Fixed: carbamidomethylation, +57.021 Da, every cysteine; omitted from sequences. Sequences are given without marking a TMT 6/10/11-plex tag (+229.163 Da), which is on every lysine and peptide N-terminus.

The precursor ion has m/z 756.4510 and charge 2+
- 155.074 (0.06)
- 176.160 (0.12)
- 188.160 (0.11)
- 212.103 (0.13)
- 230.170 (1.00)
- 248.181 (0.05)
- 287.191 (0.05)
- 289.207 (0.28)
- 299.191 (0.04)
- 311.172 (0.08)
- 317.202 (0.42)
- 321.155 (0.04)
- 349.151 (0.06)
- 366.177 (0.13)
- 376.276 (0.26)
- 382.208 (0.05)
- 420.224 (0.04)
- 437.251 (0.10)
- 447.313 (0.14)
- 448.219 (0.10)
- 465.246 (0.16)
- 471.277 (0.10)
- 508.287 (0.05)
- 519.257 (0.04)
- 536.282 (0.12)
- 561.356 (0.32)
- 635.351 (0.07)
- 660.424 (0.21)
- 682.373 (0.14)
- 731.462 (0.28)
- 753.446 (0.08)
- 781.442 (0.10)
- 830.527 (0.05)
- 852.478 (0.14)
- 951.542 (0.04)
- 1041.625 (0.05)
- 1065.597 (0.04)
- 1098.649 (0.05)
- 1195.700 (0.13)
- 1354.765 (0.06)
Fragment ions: 376.276 y1 +K | 447.313 y2 +A | 561.356 y3 +N | 660.424 y4 +V | 731.462 y5 +A | 830.527 y6 +V | 1041.625 y8 +PN | 1098.649 y9 +G | 1195.700 y10 +P | 317.202 b1 +S | 471.277 b3 +PG | 682.373 b5 +PN | 781.442 b6 +V | 852.478 b7 +A | 951.542 b8 +V | 1065.597 b9 +N | 289.207 a1 | 753.446 a6 | 212.103 internal PN | 311.172 internal PNV | 366.177 internal PGPN | 382.208 internal PNVA | 465.246 internal PGPNV | 536.282 internal PGPNVA | 230.170 whole tag
Plausible peptides:
#1 SPGPNVAVNAK - very high
Modified residues: only the fixed ones | Chemical formula: C61[13C]8H116N16[15N]2O19 | Precursor mass error: +0.1 ppm | Matched intensity: 82% | Backbone bonds with an ion: 9 of 10 | Neutral mass: 1510.887 Da

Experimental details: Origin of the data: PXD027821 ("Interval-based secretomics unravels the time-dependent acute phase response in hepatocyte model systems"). Organism: Homo sapiens. Sample conditions: material: secretome (cell culture supernatant). Proteolysis was carried out with trypsin. Source instrument: Q Exactive.